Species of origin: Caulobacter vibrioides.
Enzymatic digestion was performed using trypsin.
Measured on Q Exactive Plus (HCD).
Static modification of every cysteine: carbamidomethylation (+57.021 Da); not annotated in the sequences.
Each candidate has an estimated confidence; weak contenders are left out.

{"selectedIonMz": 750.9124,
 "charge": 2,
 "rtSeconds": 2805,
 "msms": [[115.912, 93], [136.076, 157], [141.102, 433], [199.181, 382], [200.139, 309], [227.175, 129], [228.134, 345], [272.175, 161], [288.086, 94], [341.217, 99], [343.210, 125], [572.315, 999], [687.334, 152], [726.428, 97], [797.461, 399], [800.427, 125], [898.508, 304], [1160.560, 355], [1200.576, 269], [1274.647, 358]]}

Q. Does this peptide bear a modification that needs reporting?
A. No, none.

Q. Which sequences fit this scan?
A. LINDFTAQALAAPR
Reliability: high

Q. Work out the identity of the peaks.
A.
343.210  y3
726.428  y7
797.461  y8
898.508  y9
1274.647  y12
227.175  b2
341.217  b3
687.334  b6-17
199.181  a2
200.139  int IN-28
228.134  int IN

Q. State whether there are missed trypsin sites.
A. None present.